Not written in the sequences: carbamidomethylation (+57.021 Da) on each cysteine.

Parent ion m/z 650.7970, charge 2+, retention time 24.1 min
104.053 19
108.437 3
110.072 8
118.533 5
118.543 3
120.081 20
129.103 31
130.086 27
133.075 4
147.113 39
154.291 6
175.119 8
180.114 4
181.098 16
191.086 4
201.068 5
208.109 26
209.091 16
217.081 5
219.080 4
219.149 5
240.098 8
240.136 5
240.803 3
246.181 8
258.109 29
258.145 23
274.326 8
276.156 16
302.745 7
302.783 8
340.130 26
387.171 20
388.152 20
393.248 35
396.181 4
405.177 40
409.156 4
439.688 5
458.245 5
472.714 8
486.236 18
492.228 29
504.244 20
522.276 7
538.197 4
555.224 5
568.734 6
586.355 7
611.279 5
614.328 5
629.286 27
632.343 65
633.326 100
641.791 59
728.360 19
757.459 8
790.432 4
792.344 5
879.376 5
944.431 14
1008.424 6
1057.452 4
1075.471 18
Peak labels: [(104.053, "Imm-M"), (110.072, "Imm-H"), (129.103, "y1-H2O"), (130.086, "y1-NH3"), (147.113, "y1"), (191.086, "internal MS-CO"), (201.068, "internal MS-H2O"), (208.109, "b2-H2O"), (209.091, "b2-NH3"), (217.081, "internal SE"), (219.080, "internal MS"), (258.145, "y2-H2O"), (276.156, "y2"), (340.130, "b3-NH3"), (396.181, "b7-H2O^2+"), (405.177, "b7^2+"), (439.688, "b8-H2O^2+"), (472.714, "y8^2+"), (492.228, "y4"), (555.224, "b5-H2O"), (568.734, "b10-H2O^2+"), (611.279, "y5-H2O"), (629.286, "y5"), (641.791, "parent-H2O^2+"), (728.360, "y6"), (792.344, "b7-NH3"), (879.376, "b8-NH3"), (944.431, "y8"), (1008.424, "b9-NH3"), (1057.452, "y9-H2O"), (1075.471, "y9")]
Top candidate: QPMSEVHSEEK - 99%
Mods: none | Formula: C53H85N15O21S | Calculated mass: 1299.5765 Da | Mass error: +2.3 ppm | Backbone bonds with an ion: 7 of 10 | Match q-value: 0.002 | Source protein: Z band alternatively spliced PDZ-motif protein 67, isoform G (Zasp67, Q9VT49) | Position in protein: 166-176 | Neutral mass: 1299.579 Da

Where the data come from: The sample comes from Drosophila melanogaster. Experimental condition: material: flight muscle. Enzyme used for proteolysis: trypsin. The spectra come from Q Exactive HF, and fragmentation was by HCD.